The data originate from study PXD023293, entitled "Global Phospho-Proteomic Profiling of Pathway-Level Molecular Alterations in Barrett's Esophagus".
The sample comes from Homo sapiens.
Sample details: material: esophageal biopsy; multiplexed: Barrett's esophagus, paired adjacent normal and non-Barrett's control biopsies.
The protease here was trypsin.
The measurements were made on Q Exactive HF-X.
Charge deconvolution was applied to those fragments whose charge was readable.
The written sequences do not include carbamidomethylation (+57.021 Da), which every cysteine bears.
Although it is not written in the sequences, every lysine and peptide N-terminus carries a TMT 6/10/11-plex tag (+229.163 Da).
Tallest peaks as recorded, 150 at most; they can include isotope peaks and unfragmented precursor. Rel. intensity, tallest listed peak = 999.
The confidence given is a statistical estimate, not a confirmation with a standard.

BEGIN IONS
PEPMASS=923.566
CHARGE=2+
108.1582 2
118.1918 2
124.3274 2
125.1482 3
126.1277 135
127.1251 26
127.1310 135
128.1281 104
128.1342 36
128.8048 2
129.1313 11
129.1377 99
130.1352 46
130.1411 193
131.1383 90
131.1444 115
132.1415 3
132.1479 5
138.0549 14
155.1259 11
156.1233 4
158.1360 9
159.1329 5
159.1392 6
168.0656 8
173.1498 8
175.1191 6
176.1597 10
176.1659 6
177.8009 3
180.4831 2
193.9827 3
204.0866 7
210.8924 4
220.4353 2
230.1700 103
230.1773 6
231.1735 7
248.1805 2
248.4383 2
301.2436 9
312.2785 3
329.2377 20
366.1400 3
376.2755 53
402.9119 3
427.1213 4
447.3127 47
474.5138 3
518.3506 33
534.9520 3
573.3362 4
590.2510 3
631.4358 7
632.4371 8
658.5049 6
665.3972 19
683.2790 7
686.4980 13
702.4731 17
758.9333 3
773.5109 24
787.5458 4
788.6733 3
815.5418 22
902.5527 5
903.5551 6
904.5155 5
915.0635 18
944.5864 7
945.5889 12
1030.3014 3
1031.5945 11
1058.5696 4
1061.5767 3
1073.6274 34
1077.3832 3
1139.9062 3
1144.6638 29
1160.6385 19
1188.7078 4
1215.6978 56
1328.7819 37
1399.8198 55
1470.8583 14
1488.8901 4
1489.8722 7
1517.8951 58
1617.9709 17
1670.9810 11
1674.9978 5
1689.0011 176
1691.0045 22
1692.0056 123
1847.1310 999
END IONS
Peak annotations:
| m/z | ion |
|---|---|
| 126.1277 | tag reporter |
| 127.1251 | tag reporter |
| 127.1310 | tag reporter |
| 128.1281 | tag reporter |
| 128.1342 | tag reporter |
| 129.1313 | tag reporter |
| 129.1377 | tag reporter |
| 130.1352 | tag reporter |
| 130.1411 | tag reporter |
| 131.1383 | tag reporter |
| 131.1444 | tag reporter |
| 132.1415 | tag reporter isotope |
| 132.1479 | tag reporter isotope |
| 230.1700 | whole tag |
| 231.1735 | whole tag isotope |
| 301.2436 | a1 |
| 329.2377 | b1 |
| 376.2755 | y1 |
| 447.3127 | y2 |
| 518.3506 | y3 |
| 631.4358 | y4 |
| 658.5049 | a2 |
| 686.4980 | b2 |
| 702.4731 | y5 |
| 773.5109 | y6 |
| 787.5458 | a3 |
| 815.5418 | b3 |
| 902.5527 | y7 |
| 903.5551 | y7 isotope |
| 944.5864 | b4 |
| 1031.5945 | y8 |
| 1073.6274 | b5 |
| 1144.6638 | b6 |
| 1160.6385 | y9 |
| 1215.6978 | b7 |
| 1328.7819 | b8 |
| 1399.8198 | b9 |
| 1470.8583 | b10 |
| 1517.8951 | y10 |
Best candidate: VKEEEAALAAK
Conf.: 0.99
Competing matches: none found
Calculated monoisotopic mass: 1845.1180 Da; Share of listed intensity explained: 51%; Bonds covered: 10 of 10; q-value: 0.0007; Protein match: Periplakin (PPL, O60437); Residues: 835-845; Organism: Homo sapiens; Precursor neutral mass: 1845.117 Da; Order taken from the database: none